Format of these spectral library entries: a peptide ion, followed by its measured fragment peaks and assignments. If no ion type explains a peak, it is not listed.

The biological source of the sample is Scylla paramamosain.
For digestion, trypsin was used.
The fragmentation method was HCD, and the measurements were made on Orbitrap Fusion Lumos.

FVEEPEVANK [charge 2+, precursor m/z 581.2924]
<peaks>
102.0551 (5) imm E
120.0809 (100) imm F
129.1023 (18) y1-H2O
130.0864 (4) y1-NH3
147.1129 (10) y1
199.1078 (9) int EP-CO
201.1234 (7) int VE-CO
209.0922 (4) int EP-H2O
219.1492 (92) a2
227.1027 (38) int EP
229.1185 (8) int VE
231.0976 (5) int EE-CO
241.0821 (5) int EE-H2O
244.1293 (8) y2-NH3
247.1443 (20) b2
259.0927 (8) int EE
261.1559 (16) y2
315.1662 (3) y3-NH3
326.1712 (29) int PEV
329.1820 (6) y6(2+)
332.1930 (24) y3
376.1870 (4) b3
397.2084 (12) int PEVA
431.2614 (18) y4
485.1877 (4) int EEPE
511.2512 (5) int PEVAN
560.3040 (5) y5
640.3303 (6) y6-NH3
657.3566 (43) y6
768.3889 (6) y7-H2O
786.3994 (5) y7
897.4313 (4) y8-H2O
915.4419 (12) y8
</peaks>
Est. probability: 0.99

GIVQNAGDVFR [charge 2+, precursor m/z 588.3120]
<peaks>
101.0710 (12) imm Q
120.0809 (100) imm F
143.1180 (28) a2
158.0924 (15) y1-NH3
171.1128 (16) b2
175.1189 (73) y1
421.2556 (26) y3
593.3040 (15) y5
664.3410 (19) y6
761.3557 (10) y7-NH3
778.3836 (38) y7
889.4153 (18) y8-NH3
906.4453 (18) y8
1005.5128 (12) y9
</peaks>
Est. probability: 0.99